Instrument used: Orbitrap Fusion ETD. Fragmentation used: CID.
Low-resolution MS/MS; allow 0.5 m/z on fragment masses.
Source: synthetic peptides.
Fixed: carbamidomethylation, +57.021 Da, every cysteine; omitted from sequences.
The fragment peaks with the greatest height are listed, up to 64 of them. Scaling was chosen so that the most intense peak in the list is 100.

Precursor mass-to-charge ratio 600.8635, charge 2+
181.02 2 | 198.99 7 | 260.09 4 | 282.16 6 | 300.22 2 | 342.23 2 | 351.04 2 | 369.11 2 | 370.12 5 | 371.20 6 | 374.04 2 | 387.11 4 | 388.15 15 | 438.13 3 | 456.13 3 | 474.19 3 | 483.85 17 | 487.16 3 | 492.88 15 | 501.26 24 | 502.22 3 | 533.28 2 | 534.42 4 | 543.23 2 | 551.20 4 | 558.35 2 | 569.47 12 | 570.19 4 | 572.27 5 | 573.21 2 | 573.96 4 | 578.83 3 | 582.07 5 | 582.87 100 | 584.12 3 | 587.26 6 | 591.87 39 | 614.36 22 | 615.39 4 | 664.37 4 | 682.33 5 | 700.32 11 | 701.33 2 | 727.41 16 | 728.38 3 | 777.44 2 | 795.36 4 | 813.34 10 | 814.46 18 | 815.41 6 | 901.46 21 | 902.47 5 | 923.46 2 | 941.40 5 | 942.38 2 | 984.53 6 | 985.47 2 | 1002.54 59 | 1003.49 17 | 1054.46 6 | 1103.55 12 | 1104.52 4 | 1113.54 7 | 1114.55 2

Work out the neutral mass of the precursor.
In daltons, 1199.712, from (m/z − 1.00728) × 2.

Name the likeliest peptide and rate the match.
PTTSSLLIQLK 0.99

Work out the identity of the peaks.
1002.54,y9
591.87,prec-H2O++
501.26,y4
614.36,y5
901.46,y8
814.46,y7
1003.49,y9 iso1
727.41,y6
388.15,y3
492.88,y9-H2O++
1103.55,y10
700.32,b7
813.34,b8
198.99,b2
282.16,b3-H2O
587.26,b6
1054.46,b10
815.41,y7 iso1
984.53,y9-H2O
371.20,y3-NH3
902.47,y8 iso1
682.33,b7-H2O
941.40,b9
615.39,y5 iso1
260.09,y2
795.36,b8-H2O
387.11,b4
1104.52,y10 iso1
728.38,y6 iso1
502.22,y4 iso1
456.13,b5-H2O
474.19,b5
701.33,b7 iso1
369.11,b4-H2O
181.02,b2-H2O
923.46,b9-H2O
942.38,b9 iso1

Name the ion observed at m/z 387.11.
The ion at m/z 387.11 is b4, corresponding to the first 4 residues (PTTS), charge 1+.

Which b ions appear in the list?
b2, b4, b5, b6, b7, b8, b9 and b10.

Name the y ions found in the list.
y2, y3, y4, y5, y6, y7, y8, y9 and y10.